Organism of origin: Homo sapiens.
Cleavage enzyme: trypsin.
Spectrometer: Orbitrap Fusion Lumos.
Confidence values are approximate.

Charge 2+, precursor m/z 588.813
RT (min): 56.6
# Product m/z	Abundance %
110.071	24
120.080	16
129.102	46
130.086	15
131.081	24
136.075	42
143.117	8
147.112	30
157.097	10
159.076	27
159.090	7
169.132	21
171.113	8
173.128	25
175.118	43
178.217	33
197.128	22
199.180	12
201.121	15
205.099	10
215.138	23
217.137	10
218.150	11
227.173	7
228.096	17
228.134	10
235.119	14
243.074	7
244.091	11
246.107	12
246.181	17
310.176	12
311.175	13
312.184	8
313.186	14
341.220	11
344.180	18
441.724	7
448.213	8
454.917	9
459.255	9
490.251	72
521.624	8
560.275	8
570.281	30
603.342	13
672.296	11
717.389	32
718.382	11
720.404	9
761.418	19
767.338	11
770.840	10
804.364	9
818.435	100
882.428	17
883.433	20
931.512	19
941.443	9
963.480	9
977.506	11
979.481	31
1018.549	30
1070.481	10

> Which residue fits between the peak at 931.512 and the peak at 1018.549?
Gap: 87.037 | Match: serine (S) | Residue mass: 87.032

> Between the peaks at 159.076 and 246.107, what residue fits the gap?
A gap of 87.031 fits serine (S), residue mass 87.032.

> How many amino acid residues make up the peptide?
The peptide is 11 residues long.

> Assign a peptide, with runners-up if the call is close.
SASITNLSLDR, 99%

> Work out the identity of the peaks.
131.081	a2
159.076	b2
175.118	y1
228.096	b3-H2O
246.107	b3
603.342	y5
717.389	y6
818.435	y7
931.512	y8
1018.549	y9